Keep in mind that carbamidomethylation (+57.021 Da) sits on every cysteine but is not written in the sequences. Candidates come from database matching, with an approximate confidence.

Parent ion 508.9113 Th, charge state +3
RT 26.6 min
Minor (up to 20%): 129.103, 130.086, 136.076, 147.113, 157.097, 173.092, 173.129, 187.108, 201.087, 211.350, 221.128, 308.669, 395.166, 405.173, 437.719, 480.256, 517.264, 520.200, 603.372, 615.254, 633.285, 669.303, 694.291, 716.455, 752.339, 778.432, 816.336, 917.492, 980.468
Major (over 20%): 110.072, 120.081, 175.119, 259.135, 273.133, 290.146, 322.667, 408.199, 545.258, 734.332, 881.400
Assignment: HGVNHVFTLDDDR, 99%
PTMs: none | Chemical formula: C65H97N21O22 | Error: +0.2 ppm | Cleavages seen: 9 of 12 | Observed mass: 1523.712 Da
Explained peaks: 110.072 immonium H, 120.081 immonium F, 129.103 internal GV-CO, 157.097 internal GV, 175.119 y1, 273.133 b5++, 290.146 y2, 322.667 b6++, 405.173 y3, 408.199 b4, 437.719 b8-H2O++, 517.264 a5, 520.200 y4, 545.258 b5, 633.285 y5, 734.332 y6, 881.400 y7, 980.468 y8

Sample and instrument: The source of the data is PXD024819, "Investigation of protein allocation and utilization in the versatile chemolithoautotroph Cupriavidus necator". The analysed material came from Cupriavidus necator H16. Experimental condition: strain: H16 (DSM 428); genome: GCA_000009285.2; material: whole cells; setting: chemostat steady state; medium: minimal medium, ammonium limitation (fructose carbon source); dilution rate: 0.20 per hour. The peptides come from proteins digested with trypsin. Instrument: Q Exactive HF; fragmentation: HCD.